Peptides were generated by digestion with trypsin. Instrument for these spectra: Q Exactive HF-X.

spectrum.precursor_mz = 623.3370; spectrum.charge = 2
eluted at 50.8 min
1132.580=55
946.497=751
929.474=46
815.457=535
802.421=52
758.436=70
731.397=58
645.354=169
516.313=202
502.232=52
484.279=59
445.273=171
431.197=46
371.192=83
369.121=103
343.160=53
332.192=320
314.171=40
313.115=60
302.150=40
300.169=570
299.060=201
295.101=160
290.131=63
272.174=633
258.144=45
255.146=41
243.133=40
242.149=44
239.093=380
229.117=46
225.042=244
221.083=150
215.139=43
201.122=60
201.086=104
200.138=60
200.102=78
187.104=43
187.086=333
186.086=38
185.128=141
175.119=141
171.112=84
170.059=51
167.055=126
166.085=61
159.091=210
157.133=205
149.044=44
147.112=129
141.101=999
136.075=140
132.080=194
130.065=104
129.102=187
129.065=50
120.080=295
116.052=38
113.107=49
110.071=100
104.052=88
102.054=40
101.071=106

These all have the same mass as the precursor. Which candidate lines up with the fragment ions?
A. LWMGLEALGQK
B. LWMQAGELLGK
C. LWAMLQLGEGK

LWMGLEALGQK, choice A. Per candidate, the matched b and y ions number 10 for A, 5 for B and 4 for C.

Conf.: 99%
Labelled peaks:
| m/z | ion |
|---|---|
| 946.497 | y9 |
| 272.174 | a2 |
| 300.169 | b2 |
| 815.457 | y8 |
| 332.192 | y3 |
| 159.091 | immonium W |
| 157.133 | int. AL-CO |
| 516.313 | y5 |
| 129.102 | y1-H2O |
| 445.273 | y4 |
| 645.354 | y6 |
| 185.128 | int. AL |
| 147.112 | y1 |
| 101.071 | immonium Q |
| 201.086 | int. EA |
| 104.052 | immonium M |
| 171.112 | int. GL |
| 371.192 | int. GLEA |
| 758.436 | y7 |
| 1132.580 | y10 |
| 929.474 | y9-NH3 |
| 258.144 | y2-NH3 |
| 242.149 | int. ALG |
| 215.139 | int. LE-CO |
| 302.150 | int. MGL |
| 102.054 | immonium E |
| 243.133 | int. LE |
| 314.171 | y6-H2O^2 |
| 186.086 | int. GQ |